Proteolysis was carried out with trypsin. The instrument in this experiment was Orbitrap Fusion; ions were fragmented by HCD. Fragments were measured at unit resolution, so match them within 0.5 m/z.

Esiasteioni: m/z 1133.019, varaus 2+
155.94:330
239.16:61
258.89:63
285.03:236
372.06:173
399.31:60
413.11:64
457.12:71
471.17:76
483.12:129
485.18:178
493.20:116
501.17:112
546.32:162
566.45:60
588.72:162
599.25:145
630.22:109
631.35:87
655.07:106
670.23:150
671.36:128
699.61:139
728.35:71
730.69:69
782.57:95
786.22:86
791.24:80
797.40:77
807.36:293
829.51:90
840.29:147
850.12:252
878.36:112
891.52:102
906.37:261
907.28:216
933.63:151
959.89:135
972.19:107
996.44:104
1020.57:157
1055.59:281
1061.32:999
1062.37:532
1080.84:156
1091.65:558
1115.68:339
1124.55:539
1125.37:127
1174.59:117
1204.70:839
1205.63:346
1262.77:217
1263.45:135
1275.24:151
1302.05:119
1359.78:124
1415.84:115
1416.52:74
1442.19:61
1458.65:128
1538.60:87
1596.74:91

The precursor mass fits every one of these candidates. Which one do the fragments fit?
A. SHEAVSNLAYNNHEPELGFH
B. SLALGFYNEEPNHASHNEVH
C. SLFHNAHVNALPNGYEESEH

C, namely SLFHNAHVNALPNGYEESEH. b and y ions matched to peaks: 4 for A, 3 for B and 23 for C.

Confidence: confident
Assigned peaks: 155.94 is y1; 285.03 is y2; 372.06 is y3; 457.12 is a4; 483.12 is y4-H2O; 485.18 is b4; 501.17 is y4; 546.32 is b10^2+; 599.25 is b5; 630.22 is y5; 670.23 is b6; 807.36 is b7; 850.12 is y7; 878.36 is a8; 906.37 is b8; 959.89 is y17^2+; 1020.57 is b9; 1055.59 is b19^2+; 1061.32 is y9; 1062.37 is y9 13C; 1091.65 is b10; 1204.70 is b11; 1205.63 is b11 13C; 1458.65 is y13